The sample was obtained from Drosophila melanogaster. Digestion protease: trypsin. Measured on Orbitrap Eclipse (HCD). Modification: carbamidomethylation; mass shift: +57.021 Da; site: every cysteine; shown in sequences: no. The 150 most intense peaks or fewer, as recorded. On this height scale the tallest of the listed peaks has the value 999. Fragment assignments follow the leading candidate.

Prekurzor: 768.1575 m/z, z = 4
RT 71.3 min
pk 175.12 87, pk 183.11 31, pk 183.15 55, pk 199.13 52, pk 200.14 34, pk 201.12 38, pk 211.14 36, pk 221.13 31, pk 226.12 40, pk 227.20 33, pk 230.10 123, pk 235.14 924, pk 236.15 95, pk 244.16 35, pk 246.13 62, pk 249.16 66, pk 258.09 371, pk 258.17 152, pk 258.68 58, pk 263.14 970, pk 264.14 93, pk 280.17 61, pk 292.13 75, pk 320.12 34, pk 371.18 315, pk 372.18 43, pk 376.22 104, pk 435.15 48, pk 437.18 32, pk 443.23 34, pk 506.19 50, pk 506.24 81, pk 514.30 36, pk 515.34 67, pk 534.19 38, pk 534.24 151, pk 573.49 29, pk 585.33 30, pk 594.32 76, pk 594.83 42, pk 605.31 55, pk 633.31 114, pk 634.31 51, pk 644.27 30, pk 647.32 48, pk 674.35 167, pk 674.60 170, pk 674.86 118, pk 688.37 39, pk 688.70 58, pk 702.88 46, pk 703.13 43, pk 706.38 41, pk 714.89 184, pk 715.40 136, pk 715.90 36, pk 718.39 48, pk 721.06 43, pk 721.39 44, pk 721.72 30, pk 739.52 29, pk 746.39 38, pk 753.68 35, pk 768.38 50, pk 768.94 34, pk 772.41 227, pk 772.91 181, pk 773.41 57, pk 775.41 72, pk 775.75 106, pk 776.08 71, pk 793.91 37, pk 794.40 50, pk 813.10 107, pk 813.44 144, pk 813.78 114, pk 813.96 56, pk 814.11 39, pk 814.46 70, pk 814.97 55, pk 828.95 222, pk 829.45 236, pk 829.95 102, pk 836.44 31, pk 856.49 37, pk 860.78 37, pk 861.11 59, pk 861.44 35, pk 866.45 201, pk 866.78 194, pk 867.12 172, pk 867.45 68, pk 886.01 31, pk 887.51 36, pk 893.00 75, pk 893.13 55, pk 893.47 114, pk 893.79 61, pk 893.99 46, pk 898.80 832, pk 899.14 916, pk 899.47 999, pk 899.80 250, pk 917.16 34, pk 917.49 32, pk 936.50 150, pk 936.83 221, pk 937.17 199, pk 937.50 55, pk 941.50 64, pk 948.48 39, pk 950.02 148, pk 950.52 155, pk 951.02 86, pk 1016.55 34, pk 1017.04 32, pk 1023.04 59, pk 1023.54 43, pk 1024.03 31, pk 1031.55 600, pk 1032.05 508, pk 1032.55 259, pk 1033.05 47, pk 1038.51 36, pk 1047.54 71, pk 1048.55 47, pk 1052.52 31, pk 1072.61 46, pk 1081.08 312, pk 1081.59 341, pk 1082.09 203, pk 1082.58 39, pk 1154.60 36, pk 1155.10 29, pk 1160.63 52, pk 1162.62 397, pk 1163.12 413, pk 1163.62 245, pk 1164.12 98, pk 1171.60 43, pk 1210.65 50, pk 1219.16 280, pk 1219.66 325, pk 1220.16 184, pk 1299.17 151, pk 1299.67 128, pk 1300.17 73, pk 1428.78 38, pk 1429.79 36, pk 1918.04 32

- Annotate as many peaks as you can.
  175.12 y(1) +R
515.34 y(4) +RLA
258.17 y(4)²⁺
594.32 y(10)²⁺
1428.78 y(12) +QI
714.89 y(12)²⁺
772.41 y(13)²⁺ +D
828.95 y(14)²⁺ +I
893.00 y(15)²⁺ +K
950.02 y(16)²⁺ +N
1031.55 y(17)²⁺ +Y
1081.08 y(18)²⁺ +V
721.06 y(18)³⁺
1162.62 y(19)²⁺ +Y
775.41 y(19)³⁺
1219.16 y(20)²⁺ +L
813.10 y(20)³⁺
1299.17 y(21)²⁺ +C
866.45 y(21)³⁺
898.80 y(22)³⁺ +P
674.35 y(22)⁴⁺
936.50 y(23)³⁺ +L
263.14 b(2) +VY
376.22 b(3) +L
633.31 b(5) +PC
746.39 b(6) +L
706.38 y(12)-NH3²⁺
941.50 y(16)-NH3²⁺
1023.04 y(17)-NH3²⁺
1210.65 y(20)-NH3²⁺
235.14 a(2)
605.31 a(5)
718.39 a(6)
183.11 internal-IS-H2O
183.15 internal-LP-CO
201.12 internal-IS
211.14 internal-LP
230.10 internal-PC-CO
258.09 internal-PC
371.18 internal-LPC
372.18 internal-IEE
437.18 internal-CLY
534.24 internal-YLPC
236.15 a(2) M+1
258.68 y(4)²⁺ M+1
264.14 b(2) M+1
594.83 y(10)²⁺ M+1
634.31 b(5) M+1
674.60 y(22)⁴⁺ M+1
674.86 y(22)⁴⁺ M+2
715.40 y(12)²⁺ M+1
715.90 y(12)²⁺ M+2
721.39 y(18)³⁺ M+1
721.72 y(18)³⁺ M+2
772.91 y(13)²⁺ M+1
773.41 y(13)²⁺ M+2
775.75 y(19)³⁺ M+1
776.08 y(19)³⁺ M+2
813.44 y(20)³⁺ M+1
813.78 y(20)³⁺ M+2
814.11 y(20)³⁺ M+3
829.45 y(14)²⁺ M+1
829.95 y(14)²⁺ M+2
866.78 y(21)³⁺ M+1
867.12 y(21)³⁺ M+2
867.45 y(21)³⁺ M+3
899.14 y(22)³⁺ M+1
899.47 y(22)³⁺ M+2
899.80 y(22)³⁺ M+3
936.83 y(23)³⁺ M+1
937.17 y(23)³⁺ M+2
937.50 y(23)³⁺ M+3
950.52 y(16)²⁺ M+1
951.02 y(16)²⁺ M+2
1032.05 y(17)²⁺ M+1
1032.55 y(17)²⁺ M+2
1033.05 y(17)²⁺ M+3
1081.59 y(18)²⁺ M+1
1082.09 y(18)²⁺ M+2
1082.58 y(18)²⁺ M+3
1163.12 y(19)²⁺ M+1
1163.62 y(19)²⁺ M+2
1164.12 y(19)²⁺ M+3
1219.66 y(20)²⁺ M+1
1220.16 y(20)²⁺ M+2
1299.67 y(21)²⁺ M+1
1300.17 y(21)²⁺ M+2
1429.79 y(12) M+1

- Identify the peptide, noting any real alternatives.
  VYLPCLYVYNKIDQISIEEVDRLAR (prob. 0.99)